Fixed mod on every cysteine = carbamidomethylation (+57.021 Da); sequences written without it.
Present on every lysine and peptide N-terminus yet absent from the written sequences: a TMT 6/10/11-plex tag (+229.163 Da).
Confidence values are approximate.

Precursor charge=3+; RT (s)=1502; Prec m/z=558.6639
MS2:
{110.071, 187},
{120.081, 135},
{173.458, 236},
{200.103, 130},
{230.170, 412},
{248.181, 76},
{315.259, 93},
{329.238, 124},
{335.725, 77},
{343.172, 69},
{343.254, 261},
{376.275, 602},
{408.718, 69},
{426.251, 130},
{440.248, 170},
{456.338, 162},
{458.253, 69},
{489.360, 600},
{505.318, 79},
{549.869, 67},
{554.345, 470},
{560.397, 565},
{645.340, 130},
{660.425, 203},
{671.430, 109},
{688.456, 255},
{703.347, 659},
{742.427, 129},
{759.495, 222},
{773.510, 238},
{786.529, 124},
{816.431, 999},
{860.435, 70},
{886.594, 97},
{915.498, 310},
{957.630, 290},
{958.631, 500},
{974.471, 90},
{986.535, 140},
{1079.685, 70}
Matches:
1. EQSELVAQALK: 99%
Modified residues: only the fixed ones
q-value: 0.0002
Observed mass: 1672.970 Da
Ion assignments:
mz,ion
376.275,y1
489.360,y2
560.397,y3
688.456,y4
759.495,y5
703.347,b4
816.431,b5
915.498,b6
986.535,b7
671.430,y4-NH3
200.103,internal AQ
230.170,tag ion

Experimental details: The biological material was derived from Homo sapiens. Sample conditions: material: sperm from semen; clinical group: normal. Enzyme: trypsin. MS instrument: Orbitrap Fusion | fragmentation: HCD.